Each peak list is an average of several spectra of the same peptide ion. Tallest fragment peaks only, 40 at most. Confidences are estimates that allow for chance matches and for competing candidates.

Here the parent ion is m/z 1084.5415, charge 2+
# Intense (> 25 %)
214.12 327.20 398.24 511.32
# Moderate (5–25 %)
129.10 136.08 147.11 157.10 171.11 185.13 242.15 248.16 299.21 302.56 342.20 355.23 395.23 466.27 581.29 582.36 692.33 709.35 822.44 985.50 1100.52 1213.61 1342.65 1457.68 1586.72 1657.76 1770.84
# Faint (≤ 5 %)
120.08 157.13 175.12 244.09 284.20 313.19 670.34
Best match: [Carbamyl]-LGLALAEDEIDYLQDAFTK, confident
Elemental formula: C97H150N22O34 | Calculated monoisotopic mass: 2167.0685 Da | Explained intensity: 94% | From protein: Phosphoribosylformylglycinamidine synthase (purL, P15254) | Protein positions: 178-196 | Order not shown by the fragments: none
Fragment assignments:
  398.24 b4
  327.20 b3
  214.12 b2
  511.32 b5
  1100.52 y9
  299.21 a3
  1657.76 y14
  242.15 internal LQ
  581.29 y5
  1586.72 y13
  1457.68 y12
  985.50 y8
  709.35 y6
  466.27 y4
  248.16 y2
  822.44 y7
  395.23 y3
  582.36 b6
  1213.61 y10
  129.10 a1
  157.10 b1
  355.23 internal GLAL
  185.13 internal LA
  147.11 y1
  1342.65 y11
  171.11 internal GL
  692.33 y6-NH3
  1770.84 y15
  136.08 imm. Y
  120.08 imm. F
  157.13 internal LA-CO
  244.09 internal QD

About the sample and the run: Derived from Escherichia coli. Precursors were fragmented using HCD.